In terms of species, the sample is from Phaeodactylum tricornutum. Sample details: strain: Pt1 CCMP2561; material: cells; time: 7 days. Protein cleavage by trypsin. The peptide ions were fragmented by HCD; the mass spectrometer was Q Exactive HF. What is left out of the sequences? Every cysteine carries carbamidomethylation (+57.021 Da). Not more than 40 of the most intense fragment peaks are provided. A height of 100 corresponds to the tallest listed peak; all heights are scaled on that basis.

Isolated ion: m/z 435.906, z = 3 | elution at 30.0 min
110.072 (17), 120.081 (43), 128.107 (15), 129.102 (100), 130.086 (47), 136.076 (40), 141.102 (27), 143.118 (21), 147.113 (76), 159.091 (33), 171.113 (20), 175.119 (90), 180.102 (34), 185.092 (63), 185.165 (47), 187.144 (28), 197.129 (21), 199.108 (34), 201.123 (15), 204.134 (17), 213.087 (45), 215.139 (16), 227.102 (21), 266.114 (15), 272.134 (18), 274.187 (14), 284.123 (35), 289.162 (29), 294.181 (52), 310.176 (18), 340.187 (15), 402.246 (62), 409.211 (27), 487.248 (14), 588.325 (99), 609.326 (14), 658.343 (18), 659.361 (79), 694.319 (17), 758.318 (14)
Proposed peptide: KKDDLPTVDFK
Match probability: 0.99
Monoisotopic mass: 1304.6976 Da
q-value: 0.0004
Protein match: NADP-dependent oxidoreductase domain-containing protein (PTTT1_LOCUS48440, A0A8J9SI67)
Taxon: Phaeodactylum tricornutum
Measured neutral mass: 1304.696 Da
Marked peaks: 120.081: F immonium; 129.102: b2++; 130.086: y1-NH3; 147.113: y1; 294.181: y2; 340.187: b6-H2O++; 409.211: y3; 487.248: b4; 609.326: y5
Probable second peptide in the scan: DPAWINR (2+), giving 175.119: y1; 213.087: b2; 284.123: b3; 289.162: y2; 402.246: y3; 588.325: y4; 659.361: y5